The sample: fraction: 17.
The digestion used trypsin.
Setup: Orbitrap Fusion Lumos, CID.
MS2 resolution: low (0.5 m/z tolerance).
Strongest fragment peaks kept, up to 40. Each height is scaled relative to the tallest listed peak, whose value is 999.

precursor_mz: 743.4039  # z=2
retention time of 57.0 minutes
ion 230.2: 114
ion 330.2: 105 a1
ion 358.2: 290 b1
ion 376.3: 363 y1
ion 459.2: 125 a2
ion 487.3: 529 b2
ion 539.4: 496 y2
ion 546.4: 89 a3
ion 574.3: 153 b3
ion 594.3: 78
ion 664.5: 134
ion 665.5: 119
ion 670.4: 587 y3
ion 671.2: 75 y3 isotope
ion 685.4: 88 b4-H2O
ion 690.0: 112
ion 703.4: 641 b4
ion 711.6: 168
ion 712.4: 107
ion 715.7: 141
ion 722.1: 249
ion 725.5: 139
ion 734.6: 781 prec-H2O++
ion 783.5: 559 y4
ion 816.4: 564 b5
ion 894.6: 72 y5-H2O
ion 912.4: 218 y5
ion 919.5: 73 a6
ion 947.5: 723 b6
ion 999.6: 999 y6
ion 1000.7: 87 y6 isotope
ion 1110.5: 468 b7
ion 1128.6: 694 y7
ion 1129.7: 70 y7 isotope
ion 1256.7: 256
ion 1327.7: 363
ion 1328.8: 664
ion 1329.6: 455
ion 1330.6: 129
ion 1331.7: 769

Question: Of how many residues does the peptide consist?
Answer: 8 residues long.

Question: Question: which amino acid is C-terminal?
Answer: Lysine (K).

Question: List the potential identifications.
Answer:
- [+229.1629]-QESELMYK[+229.1629] - firm

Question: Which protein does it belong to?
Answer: MICAL-like protein 2 (MICALL2, Q8IY33), residues 794 to 801.

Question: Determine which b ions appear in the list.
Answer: b1, b2, b3, b4, b5, b6 and b7.

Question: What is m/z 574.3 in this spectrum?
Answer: m/z 574.3 is b3: the first 3 residues (QES), charge 1+.